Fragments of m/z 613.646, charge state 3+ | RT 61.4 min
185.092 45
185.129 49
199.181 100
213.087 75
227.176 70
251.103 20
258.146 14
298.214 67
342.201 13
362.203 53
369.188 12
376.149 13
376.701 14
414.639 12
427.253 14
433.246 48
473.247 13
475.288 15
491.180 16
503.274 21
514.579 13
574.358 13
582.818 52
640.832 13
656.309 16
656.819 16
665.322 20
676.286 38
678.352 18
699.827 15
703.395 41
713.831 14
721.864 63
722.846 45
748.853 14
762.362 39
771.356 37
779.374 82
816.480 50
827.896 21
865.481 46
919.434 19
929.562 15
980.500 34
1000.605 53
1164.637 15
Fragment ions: no assignments
Candidate peptides: none found
Precursor neutral mass: 1837.916 Da

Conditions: The sample was sourced from Homo sapiens. The sample: strain: HUDEP-2. The digesting enzyme was trypsin. MS2 spectra: HCD, acquired on Q Exactive.